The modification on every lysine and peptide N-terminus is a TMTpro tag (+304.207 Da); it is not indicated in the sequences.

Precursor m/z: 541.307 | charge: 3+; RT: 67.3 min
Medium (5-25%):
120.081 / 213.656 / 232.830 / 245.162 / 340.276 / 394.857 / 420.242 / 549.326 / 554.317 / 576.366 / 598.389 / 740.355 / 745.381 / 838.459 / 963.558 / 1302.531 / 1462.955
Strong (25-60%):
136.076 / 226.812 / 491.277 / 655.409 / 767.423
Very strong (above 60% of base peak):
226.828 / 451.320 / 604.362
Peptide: DALYAEGFK (almost certain, 99%)
PTMs: only the fixed ones; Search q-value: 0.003; From protein: HTH cro/C1-type domain-containing protein (Bd2786, Q6MJJ1); Neutral mass: 1620.899 Da
Identified fragments: 451.320 -> y1 | 598.389 -> y2 | 655.409 -> y3 | 420.242 -> b1 | 491.277 -> b2 | 604.362 -> b3 | 767.423 -> b4 | 838.459 -> b5 | 576.366 -> a3 | 120.081 -> imm. F | 136.076 -> imm. Y

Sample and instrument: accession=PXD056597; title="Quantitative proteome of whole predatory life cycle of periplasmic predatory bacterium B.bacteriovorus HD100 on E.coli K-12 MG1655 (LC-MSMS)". This one is from Bdellovibrio bacteriovorus HD100. The sample was digested using trypsin. Acquisition instrument: Orbitrap Fusion Lumos.